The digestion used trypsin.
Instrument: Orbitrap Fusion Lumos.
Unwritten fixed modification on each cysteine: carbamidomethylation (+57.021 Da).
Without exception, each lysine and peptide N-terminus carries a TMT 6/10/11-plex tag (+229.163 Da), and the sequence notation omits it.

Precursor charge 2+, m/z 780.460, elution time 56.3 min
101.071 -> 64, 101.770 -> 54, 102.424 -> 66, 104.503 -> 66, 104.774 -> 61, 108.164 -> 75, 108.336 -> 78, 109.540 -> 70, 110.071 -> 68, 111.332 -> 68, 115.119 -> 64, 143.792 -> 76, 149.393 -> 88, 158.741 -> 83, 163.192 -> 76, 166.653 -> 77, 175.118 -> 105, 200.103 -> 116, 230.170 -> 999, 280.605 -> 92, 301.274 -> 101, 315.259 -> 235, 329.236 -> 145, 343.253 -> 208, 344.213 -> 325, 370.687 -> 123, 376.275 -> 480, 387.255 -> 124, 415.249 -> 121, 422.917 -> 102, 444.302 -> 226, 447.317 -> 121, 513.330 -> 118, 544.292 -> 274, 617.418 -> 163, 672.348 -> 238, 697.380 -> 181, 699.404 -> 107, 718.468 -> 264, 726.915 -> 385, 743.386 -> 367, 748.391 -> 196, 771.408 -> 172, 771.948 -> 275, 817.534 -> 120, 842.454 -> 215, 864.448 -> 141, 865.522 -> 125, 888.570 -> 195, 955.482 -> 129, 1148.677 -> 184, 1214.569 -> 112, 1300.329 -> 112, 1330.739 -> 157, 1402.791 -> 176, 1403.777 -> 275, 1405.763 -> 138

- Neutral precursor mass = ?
  1558.905 Da, which is the difference m/z − 1.00728 multiplied by 2.

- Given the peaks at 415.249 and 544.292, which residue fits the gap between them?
  That is a gap of 129.043, so it matches glutamate (E) (residue mass 129.043).

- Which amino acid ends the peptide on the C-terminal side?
  K (lysine).

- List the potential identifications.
  NAEQAVTQLK [0.99]

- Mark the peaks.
  immonium Q at 101.071, intact tag at 230.170, b1 at 344.213, y1 at 376.275, a2 at 387.255, b2 at 415.249, b3 at 544.292, y3 at 617.418, b4 at 672.348, y4 at 718.468, b5 at 743.386, parent-NH3²⁺ at 771.948, y5 at 817.534, b6 at 842.454, y6 at 888.570

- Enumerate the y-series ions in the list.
  y1, y3, y4, y5 and y6.

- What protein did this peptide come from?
  Ribosome receptor lysine/proline rich domain-containing protein (KTN1, A0ABI7YP03), residues 478 to 487.